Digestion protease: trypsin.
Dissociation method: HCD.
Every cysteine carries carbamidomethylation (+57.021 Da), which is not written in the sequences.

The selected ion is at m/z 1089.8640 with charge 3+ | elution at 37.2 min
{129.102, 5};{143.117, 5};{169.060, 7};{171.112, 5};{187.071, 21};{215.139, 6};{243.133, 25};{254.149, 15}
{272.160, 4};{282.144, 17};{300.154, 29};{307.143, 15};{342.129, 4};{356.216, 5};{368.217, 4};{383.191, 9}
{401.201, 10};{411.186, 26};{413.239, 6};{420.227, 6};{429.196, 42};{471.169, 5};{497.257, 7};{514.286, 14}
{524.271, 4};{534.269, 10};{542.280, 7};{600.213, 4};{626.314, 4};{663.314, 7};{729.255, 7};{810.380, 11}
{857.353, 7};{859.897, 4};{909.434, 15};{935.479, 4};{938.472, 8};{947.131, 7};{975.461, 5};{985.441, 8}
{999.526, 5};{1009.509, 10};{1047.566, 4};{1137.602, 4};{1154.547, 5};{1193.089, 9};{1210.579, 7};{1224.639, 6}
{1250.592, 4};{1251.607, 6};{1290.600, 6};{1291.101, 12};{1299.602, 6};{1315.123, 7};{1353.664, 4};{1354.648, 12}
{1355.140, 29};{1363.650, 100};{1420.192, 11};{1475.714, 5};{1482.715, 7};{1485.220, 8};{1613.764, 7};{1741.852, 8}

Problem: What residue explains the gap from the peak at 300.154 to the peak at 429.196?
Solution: The gap comes to 129.042. The residue that fits is glutamate (E), residue mass 129.043.

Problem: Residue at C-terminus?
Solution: K = lysine.

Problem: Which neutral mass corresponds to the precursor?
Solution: That works out to 3266.570 Da: (m/z − 1.00728) × 3.

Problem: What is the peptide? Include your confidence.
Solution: EGLELPEDEEEKKKMEESKAKFENLCK 99%

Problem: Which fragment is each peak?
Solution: [(129.102, "y1-H2O+"), (143.117, "int GL-CO"), (169.060, "b2-H2O+"), (171.112, "int GL"), (187.071, "b2+"), (215.139, "int LE-CO"), (243.133, "int LE"), (272.160, "a3+"), (282.144, "b3-H2O+"), (300.154, "b3+"), (307.143, "y2+"), (342.129, "int PED"), (356.216, "int LEL"), (401.201, "a4+"), (411.186, "b4-H2O+"), (413.239, "int GLEL"), (420.227, "y3+"), (429.196, "b4+"), (471.169, "int PEDE"), (514.286, "a5+"), (524.271, "b5-H2O+"), (534.269, "y4+"), (542.280, "b5+"), (600.213, "int PEDEE"), (663.314, "y5+"), (729.255, "int PEDEEE"), (810.380, "y6+"), (935.479, "y15++"), (938.472, "y7+"), (999.526, "y16++"), (1009.509, "y8+"), (1137.602, "y9+"), (1193.089, "y19++"), (1224.639, "y10+"), (1250.592, "y20++"), (1315.123, "y21++"), (1354.648, "y22-H2O++"), (1355.140, "y22-NH3++"), (1363.650, "y22++"), (1420.192, "y23++"), (1475.714, "y24-H2O++"), (1482.715, "y12+"), (1613.764, "y13+"), (1741.852, "y14+")]

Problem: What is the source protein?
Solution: Heat shock protein HSP 90-beta (HSP90AB1, P08238), residues 539 to 565.

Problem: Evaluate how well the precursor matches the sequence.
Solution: Theoretical m/z 1089.8635; mass error +0.5 ppm.

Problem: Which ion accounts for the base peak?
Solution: Ion: y22++. m/z: 1363.650. Corresponds to the last 22 residues (PEDEEEKKKMEESKAKFENLCK), charge 2+.

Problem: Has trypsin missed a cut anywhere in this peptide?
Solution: 5, after K12, K13, K14, K19 and K21.